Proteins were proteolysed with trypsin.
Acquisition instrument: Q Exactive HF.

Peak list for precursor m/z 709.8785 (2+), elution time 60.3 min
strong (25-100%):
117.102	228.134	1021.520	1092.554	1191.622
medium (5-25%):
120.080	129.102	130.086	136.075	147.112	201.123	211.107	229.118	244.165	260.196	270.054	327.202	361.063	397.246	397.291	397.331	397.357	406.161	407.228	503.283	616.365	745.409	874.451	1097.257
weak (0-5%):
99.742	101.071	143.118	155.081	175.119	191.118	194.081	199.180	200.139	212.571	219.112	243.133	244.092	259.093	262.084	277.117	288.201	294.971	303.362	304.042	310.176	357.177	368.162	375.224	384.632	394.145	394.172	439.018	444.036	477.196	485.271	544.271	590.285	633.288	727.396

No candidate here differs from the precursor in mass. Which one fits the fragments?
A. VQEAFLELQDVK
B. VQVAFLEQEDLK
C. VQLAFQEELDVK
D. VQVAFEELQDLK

Answer D: VQVAFEELQDLK. Matching b and y ions: 4 for A, 9 for B, 3 for C and 12 for D.

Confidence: high
Labelled peaks: 101.071 (imm. Q); 120.080 (imm. F); 129.102 (y1-H2O); 130.086 (y1-NH3); 147.112 (y1); 191.118 (int(AF-CO)); 200.139 (a2); 201.123 (int(DL-CO)); 211.107 (b2-NH3); 219.112 (int(AF)); 228.134 (b2); 229.118 (int(DL)); 243.133 (int(EL)); 244.092 (int(QD)); 259.093 (int(EE)); 260.196 (y2); 277.117 (int(FE)); 310.176 (b3-NH3); 327.202 (b3); 357.177 (int(LQD)); 375.224 (y3); 406.161 (int(FEE)); 477.196 (int(AFEE)); 485.271 (y4-H2O); 503.283 (y4); 616.365 (y5); 727.396 (y6-H2O); 745.409 (y6); 874.451 (y7); 1021.520 (y8); 1092.554 (y9); 1191.622 (y10)